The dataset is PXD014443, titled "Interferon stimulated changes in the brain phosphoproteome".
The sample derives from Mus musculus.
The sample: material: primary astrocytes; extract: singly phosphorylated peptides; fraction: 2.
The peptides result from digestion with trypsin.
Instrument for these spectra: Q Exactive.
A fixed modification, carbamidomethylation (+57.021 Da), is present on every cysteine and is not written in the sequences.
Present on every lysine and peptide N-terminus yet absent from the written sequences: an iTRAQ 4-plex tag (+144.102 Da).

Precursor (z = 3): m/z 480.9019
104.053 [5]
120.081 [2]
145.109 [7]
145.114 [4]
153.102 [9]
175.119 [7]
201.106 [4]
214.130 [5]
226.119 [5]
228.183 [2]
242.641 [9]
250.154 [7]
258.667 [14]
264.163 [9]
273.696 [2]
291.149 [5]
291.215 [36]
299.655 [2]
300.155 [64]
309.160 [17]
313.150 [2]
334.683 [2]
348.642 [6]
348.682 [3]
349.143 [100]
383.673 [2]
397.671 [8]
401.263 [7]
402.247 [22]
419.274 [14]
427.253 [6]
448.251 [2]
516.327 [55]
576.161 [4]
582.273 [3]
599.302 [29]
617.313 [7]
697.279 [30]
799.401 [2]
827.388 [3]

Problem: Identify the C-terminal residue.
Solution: That is lysine (K).

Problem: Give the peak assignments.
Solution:
291.22 y1 +K
419.27 y2 +Q
516.33 y3 +P
258.67 y3 2+
697.28 b5
349.14 b5 2+
397.67 b6 2+ +P
401.26 y2-H2O
402.25 y2-NH3
250.15 y3-NH3 2+
427.25 b3-H3PO4
214.13 b3-H3PO4 2+
242.64 b4-H3PO4 2+
599.30 b5-H3PO4
300.16 b5-H3PO4 2+
348.68 b6-H3PO4 2+
827.39 b7-H3PO4
226.12 internal-PQ
104.05 M immonium
145.11 whole tag

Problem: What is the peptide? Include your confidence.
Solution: {"RGS[+79.9663]GDPMPQK": 0.99}

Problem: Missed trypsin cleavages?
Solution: Cleavage was missed after R1, for a total of 1.